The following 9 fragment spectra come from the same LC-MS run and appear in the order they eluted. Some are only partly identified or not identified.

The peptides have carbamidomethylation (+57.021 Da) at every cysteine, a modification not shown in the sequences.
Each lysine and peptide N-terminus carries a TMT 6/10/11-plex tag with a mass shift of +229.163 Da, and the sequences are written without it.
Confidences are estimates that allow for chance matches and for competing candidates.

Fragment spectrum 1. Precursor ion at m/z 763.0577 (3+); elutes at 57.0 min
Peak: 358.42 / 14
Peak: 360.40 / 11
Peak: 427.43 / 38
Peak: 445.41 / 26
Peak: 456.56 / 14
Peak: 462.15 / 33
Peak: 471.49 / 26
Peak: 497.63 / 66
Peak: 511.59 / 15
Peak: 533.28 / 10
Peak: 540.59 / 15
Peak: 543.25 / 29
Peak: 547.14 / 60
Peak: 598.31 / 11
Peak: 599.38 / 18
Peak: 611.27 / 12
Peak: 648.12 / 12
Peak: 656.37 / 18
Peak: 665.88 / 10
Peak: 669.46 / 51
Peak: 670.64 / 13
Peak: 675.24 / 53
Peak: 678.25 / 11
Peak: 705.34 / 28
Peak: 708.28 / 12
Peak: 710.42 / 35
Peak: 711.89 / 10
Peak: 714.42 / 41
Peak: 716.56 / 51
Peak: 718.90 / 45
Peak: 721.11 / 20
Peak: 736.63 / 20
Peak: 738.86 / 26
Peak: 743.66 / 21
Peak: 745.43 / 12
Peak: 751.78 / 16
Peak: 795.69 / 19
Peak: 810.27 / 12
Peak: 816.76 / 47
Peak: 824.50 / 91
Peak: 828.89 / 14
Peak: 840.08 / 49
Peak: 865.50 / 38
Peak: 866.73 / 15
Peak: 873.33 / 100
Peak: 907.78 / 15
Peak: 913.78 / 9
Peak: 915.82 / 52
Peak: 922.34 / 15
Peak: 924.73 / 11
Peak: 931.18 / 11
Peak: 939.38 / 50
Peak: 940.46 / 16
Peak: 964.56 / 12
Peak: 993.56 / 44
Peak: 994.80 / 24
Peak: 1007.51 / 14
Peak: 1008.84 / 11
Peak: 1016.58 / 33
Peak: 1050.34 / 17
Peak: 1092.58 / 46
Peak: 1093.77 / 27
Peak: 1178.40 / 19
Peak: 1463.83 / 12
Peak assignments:
y4	543.25
y5	656.37
y7	824.50
y8	939.38
y10²⁺	598.31
y11²⁺	648.12
y13²⁺	711.89
y15²⁺	810.27
b2	471.49
b4	669.46
b6	865.50
b8	993.56
b9	1092.58
b9²⁺	547.14
b10²⁺	611.27
b11²⁺	675.24
b12	1463.83
b14²⁺	816.76
b15²⁺	873.33
b11-H2O²⁺	665.88
b16-H2O²⁺	907.78
y8-NH3 or b7	922.34
b4 13C	670.64
y8 13C	940.46
b9 13C	1093.77
What it could be:
#1 QLPTPVGAVQQDPALSS(ph)NR | 55%
#2 QLPTPVGAVQQDPALS(ph)SNR | 40%
Same sequence; the site is what is uncertain.
Source protein: Casein kinase I isoform gamma-3 (CSNK1G3, Q9Y6M4) | Position in protein: 329-347

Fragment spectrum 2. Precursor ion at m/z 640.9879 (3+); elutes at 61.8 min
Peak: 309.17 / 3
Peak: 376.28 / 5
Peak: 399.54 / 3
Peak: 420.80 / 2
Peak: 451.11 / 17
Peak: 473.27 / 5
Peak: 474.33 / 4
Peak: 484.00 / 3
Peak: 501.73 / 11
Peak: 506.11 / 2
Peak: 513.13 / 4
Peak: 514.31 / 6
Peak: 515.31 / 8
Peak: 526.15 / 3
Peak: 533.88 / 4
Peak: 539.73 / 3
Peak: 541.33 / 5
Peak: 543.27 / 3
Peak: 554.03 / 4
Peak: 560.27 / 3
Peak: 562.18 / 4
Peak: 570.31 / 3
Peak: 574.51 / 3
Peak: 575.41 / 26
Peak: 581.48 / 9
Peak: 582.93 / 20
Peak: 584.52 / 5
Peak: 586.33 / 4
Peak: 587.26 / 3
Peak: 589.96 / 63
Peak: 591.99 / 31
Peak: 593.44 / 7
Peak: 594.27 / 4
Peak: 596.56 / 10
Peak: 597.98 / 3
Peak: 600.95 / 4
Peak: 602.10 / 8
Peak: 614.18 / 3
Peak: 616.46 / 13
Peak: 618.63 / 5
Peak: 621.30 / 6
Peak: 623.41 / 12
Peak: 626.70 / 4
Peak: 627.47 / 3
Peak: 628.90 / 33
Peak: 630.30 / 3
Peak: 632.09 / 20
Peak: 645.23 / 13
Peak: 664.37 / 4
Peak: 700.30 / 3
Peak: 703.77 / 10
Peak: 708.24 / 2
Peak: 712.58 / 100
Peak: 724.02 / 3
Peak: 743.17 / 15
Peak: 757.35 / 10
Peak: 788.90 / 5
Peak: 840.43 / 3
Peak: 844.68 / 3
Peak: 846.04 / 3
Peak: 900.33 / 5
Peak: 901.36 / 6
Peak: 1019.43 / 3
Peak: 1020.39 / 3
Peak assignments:
y5	515.31
y6	586.33
y7	700.30
y8	757.35
y11²⁺	541.33
y12²⁺	589.96
b4	743.17
b5	840.43
b8²⁺	582.93
b11²⁺	703.77
b3-H3PO4	514.31
b4-H3PO4	645.23
What it could be:
#1 S(ph)NTMPPNLGNAGLLGR | 65%
#2 SNT(ph)MPPNLGNAGLLGR | 20%
Same sequence; the site is what is uncertain.
Source protein: SH3KBP1-binding protein 1 (SHKBP1, Q8TBC3) | Position in protein: 161-176

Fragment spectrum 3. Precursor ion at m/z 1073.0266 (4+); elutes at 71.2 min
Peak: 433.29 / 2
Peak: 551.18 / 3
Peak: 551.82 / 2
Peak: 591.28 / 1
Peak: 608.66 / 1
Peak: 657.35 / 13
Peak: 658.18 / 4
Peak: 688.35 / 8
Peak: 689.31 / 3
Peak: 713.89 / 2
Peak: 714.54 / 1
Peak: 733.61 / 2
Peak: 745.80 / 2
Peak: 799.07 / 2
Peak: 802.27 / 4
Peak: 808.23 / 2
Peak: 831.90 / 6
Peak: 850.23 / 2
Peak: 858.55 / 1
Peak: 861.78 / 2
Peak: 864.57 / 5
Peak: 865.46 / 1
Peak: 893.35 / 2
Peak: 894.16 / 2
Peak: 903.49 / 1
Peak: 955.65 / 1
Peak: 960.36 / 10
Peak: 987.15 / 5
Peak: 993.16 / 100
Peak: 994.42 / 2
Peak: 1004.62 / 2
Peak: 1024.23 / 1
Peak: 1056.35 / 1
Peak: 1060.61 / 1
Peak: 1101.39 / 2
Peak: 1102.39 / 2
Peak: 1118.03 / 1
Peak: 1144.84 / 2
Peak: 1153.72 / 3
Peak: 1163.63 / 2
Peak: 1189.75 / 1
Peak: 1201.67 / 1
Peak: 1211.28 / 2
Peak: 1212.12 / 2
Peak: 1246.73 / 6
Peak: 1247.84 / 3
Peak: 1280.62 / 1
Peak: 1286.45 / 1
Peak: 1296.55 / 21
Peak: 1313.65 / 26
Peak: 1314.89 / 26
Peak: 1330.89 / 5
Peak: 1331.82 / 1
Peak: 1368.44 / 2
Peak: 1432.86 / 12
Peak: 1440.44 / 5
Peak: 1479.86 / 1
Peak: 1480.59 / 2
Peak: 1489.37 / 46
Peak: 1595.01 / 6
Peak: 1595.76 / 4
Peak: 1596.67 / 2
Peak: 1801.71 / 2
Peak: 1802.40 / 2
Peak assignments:
y5	688.35
y6	802.27
y9	1101.39
y9²⁺	551.18
y11	1313.65
y11²⁺	657.35
y12²⁺	713.89
b16²⁺	1153.72
b18²⁺	1246.73
b21²⁺	1368.44
b23-H3PO4³⁺	960.36
b19²⁺ or y11-NH3	1296.55
y5 13C	689.31
y9 13C	1102.39
What it could be:
#1 YTLENKEEGSLS(ph)DTEADAVSGQLPDPTTNPSAGK | 40%
#2 YTLENKEEGS(ph)LSDTEADAVSGQLPDPTTNPSAGK | 20%
#3 YTLENKEEGSLSDT(ph)EADAVSGQLPDPTTNPSAGK | 20%
#4 Y(ph)TLENKEEGSLSDTEADAVSGQLPDPTTNPSAGK | 10%
Same sequence; the site is what is uncertain.
Source protein: Leucine-rich repeat-containing protein 47 (LRRC47, Q8N1G4) | Position in protein: 509-542

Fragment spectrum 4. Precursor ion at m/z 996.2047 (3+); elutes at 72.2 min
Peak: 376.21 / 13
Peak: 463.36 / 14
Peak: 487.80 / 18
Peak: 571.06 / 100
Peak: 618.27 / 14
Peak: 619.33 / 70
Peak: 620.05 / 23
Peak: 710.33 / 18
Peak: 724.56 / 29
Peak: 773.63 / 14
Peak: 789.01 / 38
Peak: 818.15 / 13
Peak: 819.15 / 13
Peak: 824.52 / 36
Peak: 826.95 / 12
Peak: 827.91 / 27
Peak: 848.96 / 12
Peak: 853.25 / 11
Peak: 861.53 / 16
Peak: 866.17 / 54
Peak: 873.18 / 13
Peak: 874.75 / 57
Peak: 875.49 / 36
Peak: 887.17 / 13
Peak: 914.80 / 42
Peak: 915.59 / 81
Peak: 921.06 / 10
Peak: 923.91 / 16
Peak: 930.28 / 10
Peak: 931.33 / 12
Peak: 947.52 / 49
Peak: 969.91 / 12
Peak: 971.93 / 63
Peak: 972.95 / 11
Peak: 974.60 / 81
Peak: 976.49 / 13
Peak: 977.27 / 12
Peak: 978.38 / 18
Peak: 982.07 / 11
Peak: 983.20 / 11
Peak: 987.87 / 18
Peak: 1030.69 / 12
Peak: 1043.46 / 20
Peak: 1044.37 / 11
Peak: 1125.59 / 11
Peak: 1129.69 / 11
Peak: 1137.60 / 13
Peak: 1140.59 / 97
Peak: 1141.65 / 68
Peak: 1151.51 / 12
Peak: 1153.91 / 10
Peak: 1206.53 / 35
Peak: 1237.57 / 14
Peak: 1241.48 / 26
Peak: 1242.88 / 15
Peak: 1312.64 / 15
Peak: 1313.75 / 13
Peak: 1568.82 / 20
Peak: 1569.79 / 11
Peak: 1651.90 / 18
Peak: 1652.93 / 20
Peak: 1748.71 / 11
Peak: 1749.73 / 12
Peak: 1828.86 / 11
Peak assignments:
y1	376.21
y3	618.27
y7	1043.46
y8	1140.59
y8²⁺	571.06
y10	1312.64
y13	1651.90
y13²⁺	826.95
b4	974.60
b4²⁺	487.80
b9²⁺	773.63
b11²⁺	873.18
b6-NH3	1151.51
b7-H3PO4	1237.57
b7-H3PO4²⁺	619.33
b9-H3PO4²⁺	724.56
b10-H3PO4²⁺	789.01
b11-H3PO4²⁺	824.52
b12-H2O	1828.86
b12-H3PO4²⁺	874.75
b12-H2O²⁺	914.80
b14-H3PO4²⁺	971.93
b12²⁺ or b13-H3PO4²⁺	923.91
y9 or b18²⁺	1241.48
y7 13C	1044.37
y8 13C	1141.65
y10 13C	1313.75
y13 13C	1652.93
What it could be:
#1 EKEEPPS(ph)PIEATPPQSLLEK | 98%
PTMs: phosphorylation on S7 | Source protein: Lysine-specific demethylase PHF2 (PHF2, O75151) | Position in protein: 468-487

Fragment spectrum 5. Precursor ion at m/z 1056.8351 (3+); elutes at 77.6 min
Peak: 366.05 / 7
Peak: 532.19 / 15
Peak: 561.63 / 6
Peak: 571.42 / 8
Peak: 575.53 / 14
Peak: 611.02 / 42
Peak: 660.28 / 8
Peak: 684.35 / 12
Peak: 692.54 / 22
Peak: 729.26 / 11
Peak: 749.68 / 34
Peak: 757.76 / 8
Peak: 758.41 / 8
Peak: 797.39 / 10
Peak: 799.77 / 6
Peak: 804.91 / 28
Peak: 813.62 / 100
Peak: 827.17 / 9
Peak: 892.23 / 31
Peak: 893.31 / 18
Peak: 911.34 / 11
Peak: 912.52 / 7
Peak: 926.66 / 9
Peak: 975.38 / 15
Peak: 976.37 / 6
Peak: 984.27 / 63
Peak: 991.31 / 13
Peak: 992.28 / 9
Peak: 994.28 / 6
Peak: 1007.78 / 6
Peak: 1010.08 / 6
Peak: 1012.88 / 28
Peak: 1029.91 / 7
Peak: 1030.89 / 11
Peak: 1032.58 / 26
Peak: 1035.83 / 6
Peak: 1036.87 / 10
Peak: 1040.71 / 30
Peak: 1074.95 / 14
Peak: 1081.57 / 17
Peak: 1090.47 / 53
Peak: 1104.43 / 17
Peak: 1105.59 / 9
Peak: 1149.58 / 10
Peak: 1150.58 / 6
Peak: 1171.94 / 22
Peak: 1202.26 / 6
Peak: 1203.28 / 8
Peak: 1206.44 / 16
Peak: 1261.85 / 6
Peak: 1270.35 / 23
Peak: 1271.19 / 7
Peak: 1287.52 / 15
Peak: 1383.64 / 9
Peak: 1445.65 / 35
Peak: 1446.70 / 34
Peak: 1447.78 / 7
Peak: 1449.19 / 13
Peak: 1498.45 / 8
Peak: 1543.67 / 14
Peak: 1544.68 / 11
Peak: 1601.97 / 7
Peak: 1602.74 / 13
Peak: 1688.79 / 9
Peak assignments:
y4	532.19
y5	660.28
y6	827.17
y12	1543.67
b3	571.42
b4	684.35
b5	797.39
b7	1012.88
b8	1149.58
b8²⁺	575.53
b9²⁺	611.02
b10²⁺	692.54
b11²⁺	749.68
b12²⁺	813.62
b14²⁺	926.66
b15²⁺	984.27
b16²⁺	1040.71
b17²⁺	1090.47
b18²⁺	1171.94
y6-H3PO4	729.26
y9-H3PO4	1104.43
y12-H3PO4	1445.65
y17-H3PO4²⁺	1029.91
b19-H3PO4²⁺	1206.44
b20-H3PO4²⁺	1270.35
b23-H3PO4²⁺	1449.19
b10 or b22-H3PO4²⁺	1383.64
y9-H3PO4 13C	1105.59
b8 13C	1150.58
y12 13C	1544.68
What it could be:
#1 NLNIINTHAYNQPEDLVYS(ph)QPEMR | 99%
PTMs: phosphorylation on S19 | Source protein: Tyrosine-protein phosphatase non-receptor type 14 (PTPN14, Q15678) | Position in protein: 468-491

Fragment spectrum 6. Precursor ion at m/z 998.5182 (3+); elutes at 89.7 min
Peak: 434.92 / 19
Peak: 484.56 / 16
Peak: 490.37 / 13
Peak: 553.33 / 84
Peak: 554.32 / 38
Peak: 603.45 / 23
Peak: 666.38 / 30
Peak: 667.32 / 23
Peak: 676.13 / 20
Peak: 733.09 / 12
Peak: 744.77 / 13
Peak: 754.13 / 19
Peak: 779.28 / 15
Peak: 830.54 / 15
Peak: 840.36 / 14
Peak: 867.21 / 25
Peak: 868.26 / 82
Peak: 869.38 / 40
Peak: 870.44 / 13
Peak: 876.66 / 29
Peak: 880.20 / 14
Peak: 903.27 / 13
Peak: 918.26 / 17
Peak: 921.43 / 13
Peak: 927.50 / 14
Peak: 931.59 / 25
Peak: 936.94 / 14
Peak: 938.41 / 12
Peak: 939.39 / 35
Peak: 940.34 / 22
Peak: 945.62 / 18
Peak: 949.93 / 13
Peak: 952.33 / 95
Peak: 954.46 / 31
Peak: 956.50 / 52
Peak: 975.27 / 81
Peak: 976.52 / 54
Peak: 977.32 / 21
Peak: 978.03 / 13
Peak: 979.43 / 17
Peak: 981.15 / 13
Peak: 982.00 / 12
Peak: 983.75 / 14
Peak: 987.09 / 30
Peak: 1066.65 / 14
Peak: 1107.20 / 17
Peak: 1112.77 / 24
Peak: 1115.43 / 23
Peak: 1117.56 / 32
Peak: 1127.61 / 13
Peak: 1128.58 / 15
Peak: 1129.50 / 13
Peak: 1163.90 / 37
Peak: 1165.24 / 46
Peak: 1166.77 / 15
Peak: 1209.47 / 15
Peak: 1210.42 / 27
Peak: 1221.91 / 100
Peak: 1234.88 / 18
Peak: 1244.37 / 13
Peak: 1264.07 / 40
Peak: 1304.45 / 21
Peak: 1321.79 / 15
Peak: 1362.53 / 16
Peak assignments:
y5	553.33
y6	666.38
y11	1163.90
y12	1234.88
y13	1321.79
b6	868.26
b6²⁺	434.92
b7²⁺	484.56
b16-H3PO4²⁺	867.21
y7 or y15-H2O²⁺	779.28
y5 13C	554.32
b6 13C	869.38
What it could be:
#1 DTPTSHVPSGPLS(ph)SSATSPVLLPALPR | 25%
#2 DTPTSHVPSGPLSS(ph)SATSPVLLPALPR | 25%
#3 DTPTSHVPSGPLSSSATS(ph)PVLLPALPR | 15%
#4 DTPTSHVPS(ph)GPLSSSATSPVLLPALPR | 10%
Same sequence; the site is what is uncertain.

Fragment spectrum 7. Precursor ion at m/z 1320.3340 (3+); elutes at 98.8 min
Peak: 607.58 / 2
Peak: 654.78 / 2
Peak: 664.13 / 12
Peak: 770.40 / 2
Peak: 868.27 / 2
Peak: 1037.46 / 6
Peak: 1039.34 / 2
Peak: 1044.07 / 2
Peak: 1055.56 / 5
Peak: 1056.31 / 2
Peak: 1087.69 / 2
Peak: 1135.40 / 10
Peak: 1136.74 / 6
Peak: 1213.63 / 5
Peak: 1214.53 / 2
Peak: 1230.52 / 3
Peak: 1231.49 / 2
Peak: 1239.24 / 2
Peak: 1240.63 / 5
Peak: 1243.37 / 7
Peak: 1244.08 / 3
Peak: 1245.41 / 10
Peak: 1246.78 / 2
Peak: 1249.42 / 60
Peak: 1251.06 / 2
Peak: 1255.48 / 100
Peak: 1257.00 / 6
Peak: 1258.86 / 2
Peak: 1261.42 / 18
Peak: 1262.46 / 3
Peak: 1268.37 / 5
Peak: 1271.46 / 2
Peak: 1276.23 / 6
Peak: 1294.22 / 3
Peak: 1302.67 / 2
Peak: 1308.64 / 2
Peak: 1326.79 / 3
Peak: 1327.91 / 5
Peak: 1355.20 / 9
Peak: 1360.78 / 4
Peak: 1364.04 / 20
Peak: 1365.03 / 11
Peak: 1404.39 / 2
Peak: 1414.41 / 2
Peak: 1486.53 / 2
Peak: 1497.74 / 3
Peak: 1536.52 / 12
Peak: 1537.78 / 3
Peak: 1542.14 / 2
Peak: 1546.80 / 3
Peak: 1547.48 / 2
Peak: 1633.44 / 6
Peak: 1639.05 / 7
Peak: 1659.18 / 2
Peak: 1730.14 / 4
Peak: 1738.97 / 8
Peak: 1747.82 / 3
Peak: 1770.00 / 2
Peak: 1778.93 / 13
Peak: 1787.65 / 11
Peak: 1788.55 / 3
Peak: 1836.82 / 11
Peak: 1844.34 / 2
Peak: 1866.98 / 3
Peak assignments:
y8	1213.63
y9	1326.79
y9²⁺	664.13
y17²⁺	1044.07
y18²⁺	1087.69
y24²⁺	1364.04
b5	868.27
b29²⁺	1778.93
b30²⁺	1836.82
b5-H3PO4	770.40
b23-H3PO4²⁺	1268.37
b29-H3PO4²⁺	1730.14
b30-H3PO4²⁺	1787.65
b8-H3PO4 or y30-H3PO4³⁺	1135.40
y24-NH3²⁺ or y24-H2O²⁺	1355.20
y8 13C	1214.53
What it could be:
#1 EVS(ph)SRPST(ph)PGLSVVSGISATSEDIPNKIEDLR | 10%
#2 EVSS(ph)RPST(ph)PGLSVVSGISATSEDIPNKIEDLR | 10%
#3 EVS(ph)SRPSTPGLS(ph)VVSGISATSEDIPNKIEDLR | 5%
#4 EVSS(ph)RPSTPGLS(ph)VVSGISATSEDIPNKIEDLR | 5%
Same sequence; the site is what is uncertain.

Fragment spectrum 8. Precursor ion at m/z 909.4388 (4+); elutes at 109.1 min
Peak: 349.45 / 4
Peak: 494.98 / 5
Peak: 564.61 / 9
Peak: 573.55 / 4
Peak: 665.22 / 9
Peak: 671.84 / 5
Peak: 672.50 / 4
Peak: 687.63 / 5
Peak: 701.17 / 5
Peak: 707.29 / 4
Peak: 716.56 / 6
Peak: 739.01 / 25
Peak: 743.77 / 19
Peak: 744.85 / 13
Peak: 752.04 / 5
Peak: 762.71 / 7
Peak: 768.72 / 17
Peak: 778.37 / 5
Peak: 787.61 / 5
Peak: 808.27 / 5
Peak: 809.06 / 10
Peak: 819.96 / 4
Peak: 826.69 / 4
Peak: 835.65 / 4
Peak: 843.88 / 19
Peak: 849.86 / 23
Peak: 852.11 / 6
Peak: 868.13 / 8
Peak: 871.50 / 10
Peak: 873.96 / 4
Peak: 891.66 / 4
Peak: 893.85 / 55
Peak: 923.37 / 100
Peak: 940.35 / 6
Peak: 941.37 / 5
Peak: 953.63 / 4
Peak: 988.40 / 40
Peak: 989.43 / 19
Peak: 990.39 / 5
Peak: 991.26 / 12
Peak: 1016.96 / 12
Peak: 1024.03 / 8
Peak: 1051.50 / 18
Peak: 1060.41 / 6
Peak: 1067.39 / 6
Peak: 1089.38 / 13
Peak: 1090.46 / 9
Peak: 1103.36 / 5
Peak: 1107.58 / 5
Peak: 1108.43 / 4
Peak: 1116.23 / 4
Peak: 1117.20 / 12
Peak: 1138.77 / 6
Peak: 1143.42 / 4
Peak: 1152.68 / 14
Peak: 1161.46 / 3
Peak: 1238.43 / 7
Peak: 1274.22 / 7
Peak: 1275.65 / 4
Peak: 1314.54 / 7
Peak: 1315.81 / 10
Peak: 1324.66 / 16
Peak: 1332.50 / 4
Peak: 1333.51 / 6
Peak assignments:
y5	665.22
y6	778.37
y8	988.40
y9	1089.38
y12	1332.50
y16²⁺	868.13
b11²⁺	743.77
b16²⁺	1016.96
y12-H2O	1314.54
b18-H3PO4²⁺	1067.39
b19-H3PO4²⁺	1103.36
b17-NH3²⁺ or b17-H2O²⁺	1051.50
y8 13C	989.43
y9 13C	1090.46
What it could be:
#1 LTPRPSPS(ph)PMIESTPMSIAGDATPLLDEMDR | 50%
#2 LTPRPS(ph)PSPMIESTPMSIAGDATPLLDEMDR | 30%
#3 LT(ph)PRPSPSPMIESTPMSIAGDATPLLDEMDR | 5%
Same sequence; the site is what is uncertain.
Source protein: Transcription elongation factor SPT6 (SUPT6H, Q7KZ85) | Position in protein: 1696-1726

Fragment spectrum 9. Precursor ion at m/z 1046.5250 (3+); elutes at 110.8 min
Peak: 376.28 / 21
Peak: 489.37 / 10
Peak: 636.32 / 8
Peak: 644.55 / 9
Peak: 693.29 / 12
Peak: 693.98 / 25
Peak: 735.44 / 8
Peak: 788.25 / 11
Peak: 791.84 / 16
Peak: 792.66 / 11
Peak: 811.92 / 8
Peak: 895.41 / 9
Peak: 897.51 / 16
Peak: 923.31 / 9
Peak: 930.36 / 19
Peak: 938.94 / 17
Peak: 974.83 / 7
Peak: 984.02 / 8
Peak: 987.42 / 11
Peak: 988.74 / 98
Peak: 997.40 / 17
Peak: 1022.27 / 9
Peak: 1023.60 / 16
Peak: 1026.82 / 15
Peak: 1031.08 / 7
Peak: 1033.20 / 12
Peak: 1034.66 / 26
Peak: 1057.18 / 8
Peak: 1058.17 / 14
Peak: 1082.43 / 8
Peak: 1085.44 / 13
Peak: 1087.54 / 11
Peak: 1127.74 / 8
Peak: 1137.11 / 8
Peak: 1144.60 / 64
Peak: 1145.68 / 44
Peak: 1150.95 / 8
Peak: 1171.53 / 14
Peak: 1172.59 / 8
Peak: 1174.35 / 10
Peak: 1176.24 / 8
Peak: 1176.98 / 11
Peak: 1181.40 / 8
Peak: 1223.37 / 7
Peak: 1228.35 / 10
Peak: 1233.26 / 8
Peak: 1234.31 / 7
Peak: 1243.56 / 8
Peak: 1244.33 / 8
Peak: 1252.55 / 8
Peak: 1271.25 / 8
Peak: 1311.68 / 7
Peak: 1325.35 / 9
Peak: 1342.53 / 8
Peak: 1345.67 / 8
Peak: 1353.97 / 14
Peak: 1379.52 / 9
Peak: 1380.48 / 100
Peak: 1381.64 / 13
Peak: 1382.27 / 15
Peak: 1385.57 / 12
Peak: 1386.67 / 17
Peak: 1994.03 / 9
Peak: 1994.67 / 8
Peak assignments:
y1	376.28
y2	489.37
y3	636.32
y7	1144.60
y8	1243.56
y14²⁺	984.02
b5	788.25
b7	930.36
b9	1171.53
b14²⁺	897.51
b16	1994.03
b16²⁺	997.40
b21²⁺	1325.35
y14-H2O²⁺	974.83
b12-H3PO4²⁺	735.44
b13-H3PO4²⁺	791.84
b15-H2O²⁺	938.94
b16-H2O²⁺	988.74
y7 13C	1145.68
b9 13C	1172.59
What it could be:
#1 DNVTEAAQLNDS(ph)IITVSYEEFLK | 90%
PTMs: phosphorylation on S12 | Source protein: ATPase family AAA domain-containing protein 5 (ATAD5, Q96QE3) | Position in protein: 250-272

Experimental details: The sample material stems from Homo sapiens. Nuclear/cytosolic fractionation; LysC/trypsin digestion, TMT labelling and pooling, Fe-NTA phosphopeptide enrichment, high-pH reversed-phase fractionation (6 fractions); nanoLC on Accucore150 C18, Orbitrap Fusion Lumos, SPS-MS3 TMT. Recorded for this sample: strain: HEK293T; material: cells; extract: phosphopeptide enrichment (Fe-NTA); fraction: 6. Proteolysis: trypsin. Fragmentation was carried out by CID, with Orbitrap Fusion Lumos as the instrument. Fragment masses are of low resolution, good to about 0.5 m/z.